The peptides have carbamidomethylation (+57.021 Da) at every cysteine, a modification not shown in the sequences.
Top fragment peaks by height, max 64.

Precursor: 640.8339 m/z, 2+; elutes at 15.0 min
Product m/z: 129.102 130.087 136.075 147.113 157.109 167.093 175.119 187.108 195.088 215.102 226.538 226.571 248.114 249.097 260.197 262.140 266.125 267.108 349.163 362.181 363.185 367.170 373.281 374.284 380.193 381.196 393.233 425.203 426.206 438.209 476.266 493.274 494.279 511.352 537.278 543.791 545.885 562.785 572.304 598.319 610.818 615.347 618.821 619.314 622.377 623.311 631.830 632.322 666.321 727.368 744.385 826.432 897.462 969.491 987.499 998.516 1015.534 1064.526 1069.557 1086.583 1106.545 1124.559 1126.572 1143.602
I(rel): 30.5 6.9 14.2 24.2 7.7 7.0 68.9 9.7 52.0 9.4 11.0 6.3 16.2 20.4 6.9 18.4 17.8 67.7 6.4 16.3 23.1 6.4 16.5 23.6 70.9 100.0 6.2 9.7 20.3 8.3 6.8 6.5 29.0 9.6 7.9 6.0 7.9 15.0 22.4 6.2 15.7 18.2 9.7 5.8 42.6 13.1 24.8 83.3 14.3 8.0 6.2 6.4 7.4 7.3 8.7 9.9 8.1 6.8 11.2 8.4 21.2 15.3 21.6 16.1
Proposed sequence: HGATAVEHFRR
Confidence: 99%
Other candidates: none
Calculated monoisotopic mass: 1279.6534 Da; Share of listed intensity explained: 48%; Bond coverage: 8 of 10; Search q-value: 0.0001; Source protein: Glutamate--tRNA ligase (gltX, H9UC47); Protein positions: 233-243; Taxon: Fervidobacterium pennivorans
Peak assignments: 157.109 (y1-H2O), 167.093 (a2), 175.119 (y1), 195.088 (b2), 248.114 (b3-H2O), 249.097 (int EH-H2O), 266.125 (b3), 267.108 (int EH), 349.163 (b4-H2O), 367.170 (b4), 438.209 (b5), 537.278 (b6), 543.791 (y9++), 572.304 (y10++), 598.319 (y4-NH3), 615.347 (y4), 631.830 (p-H2O++), 632.322 (p-NH3++), 666.321 (b7), 727.368 (y5-NH3), 744.385 (y5), 826.432 (y6-NH3), 897.462 (y7-NH3), 998.516 (y8-NH3), 1015.534 (y8), 1069.557 (y9-NH3), 1086.583 (y9), 1106.545 (b10), 1126.572 (y10-NH3), 1143.602 (y10)

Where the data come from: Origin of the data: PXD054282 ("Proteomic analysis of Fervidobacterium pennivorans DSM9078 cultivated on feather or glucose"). The origin of the sample is Fervidobacterium pennivorans DSM 9078. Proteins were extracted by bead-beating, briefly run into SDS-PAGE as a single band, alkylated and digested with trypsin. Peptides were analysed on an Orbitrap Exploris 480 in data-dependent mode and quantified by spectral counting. Experimental condition: strain: DSM 9078; genome: CP003260. Proteins were digested with trypsin. These spectra were measured on Orbitrap Exploris 480.